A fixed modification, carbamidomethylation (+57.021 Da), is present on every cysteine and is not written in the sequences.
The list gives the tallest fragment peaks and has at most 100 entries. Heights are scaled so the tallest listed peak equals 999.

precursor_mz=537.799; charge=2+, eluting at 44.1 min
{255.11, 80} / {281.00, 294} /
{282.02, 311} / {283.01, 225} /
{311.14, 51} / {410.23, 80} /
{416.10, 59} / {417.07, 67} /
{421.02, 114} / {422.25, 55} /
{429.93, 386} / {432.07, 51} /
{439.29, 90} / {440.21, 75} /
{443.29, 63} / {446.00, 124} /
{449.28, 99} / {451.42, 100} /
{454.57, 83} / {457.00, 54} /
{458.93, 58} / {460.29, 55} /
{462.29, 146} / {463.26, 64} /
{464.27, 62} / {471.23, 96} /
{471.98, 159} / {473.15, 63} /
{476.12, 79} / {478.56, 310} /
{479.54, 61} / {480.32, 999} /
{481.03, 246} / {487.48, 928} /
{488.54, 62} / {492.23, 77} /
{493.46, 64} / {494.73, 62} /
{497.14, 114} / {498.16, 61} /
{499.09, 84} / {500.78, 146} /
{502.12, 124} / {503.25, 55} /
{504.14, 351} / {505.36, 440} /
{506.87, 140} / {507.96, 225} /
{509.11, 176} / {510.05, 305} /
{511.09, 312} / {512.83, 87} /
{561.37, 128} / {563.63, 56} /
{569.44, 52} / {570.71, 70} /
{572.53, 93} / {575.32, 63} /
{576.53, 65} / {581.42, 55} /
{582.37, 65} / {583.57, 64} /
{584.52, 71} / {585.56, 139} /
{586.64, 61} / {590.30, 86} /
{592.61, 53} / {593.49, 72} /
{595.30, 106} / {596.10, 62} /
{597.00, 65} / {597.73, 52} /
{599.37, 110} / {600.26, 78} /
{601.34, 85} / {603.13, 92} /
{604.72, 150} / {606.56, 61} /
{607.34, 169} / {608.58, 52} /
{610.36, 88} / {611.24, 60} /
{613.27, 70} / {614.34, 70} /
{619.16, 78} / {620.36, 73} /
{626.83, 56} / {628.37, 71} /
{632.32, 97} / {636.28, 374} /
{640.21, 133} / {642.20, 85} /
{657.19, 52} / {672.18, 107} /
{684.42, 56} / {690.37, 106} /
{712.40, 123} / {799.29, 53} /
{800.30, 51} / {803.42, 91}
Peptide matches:
1) DRIEVVSRT (0.99)
Mods: none; Share of listed intensity explained: 18%; Cleavages seen: 8 of 8; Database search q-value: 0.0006; Protein match: Protein hob1 (hob1, O74352); Residues: 432-440; Organism: Schizosaccharomyces pombe; Neutral mass: 1073.583 Da; Stretches of unproven order: none
Peak identities: {"b2-NH3+": 255.11, "y4+": 462.29, "b8++": 478.56, "y8++": 480.32, "b4-NH3+": 497.14, "y5+": 561.37, "b5-H2O+": 595.30, "b5+": 613.27, "y6+": 690.37, "b6+": 712.40, "b7+": 799.29, "y7+": 803.42}

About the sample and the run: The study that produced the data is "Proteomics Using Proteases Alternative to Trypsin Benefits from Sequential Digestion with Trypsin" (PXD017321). Taxon: Schizosaccharomyces pombe OY26. Recorded for this sample: strain: oy26; material: whole cell lysate; extract: in-gel digest with AspN. Proteolysis: Asp-N. Which instrument and fragmentation? LTQ Orbitrap Elite and CID. Expect fragment mass errors of up to 0.5 m/z.